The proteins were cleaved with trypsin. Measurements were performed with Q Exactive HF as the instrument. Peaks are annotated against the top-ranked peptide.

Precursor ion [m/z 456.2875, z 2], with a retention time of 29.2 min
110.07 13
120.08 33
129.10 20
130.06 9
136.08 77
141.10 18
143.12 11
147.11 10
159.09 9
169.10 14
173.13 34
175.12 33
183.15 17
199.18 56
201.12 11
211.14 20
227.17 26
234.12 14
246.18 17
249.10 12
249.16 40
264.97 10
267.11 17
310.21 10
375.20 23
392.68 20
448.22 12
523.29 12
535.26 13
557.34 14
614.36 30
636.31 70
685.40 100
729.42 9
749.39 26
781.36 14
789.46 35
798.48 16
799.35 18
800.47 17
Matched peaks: {"685.40": "y7", "199.18": "a2", "175.12": "y1", "614.36": "y6", "227.17": "b2", "798.48": "y8", "557.34": "y5"}
Putative peptide: ILAGPIATR
Confidence: secure, 99%
Other candidates: -
PTMs: none; Precursor error: +0.5 ppm; Matched intensity: 29%; Measured neutral mass: 910.560 Da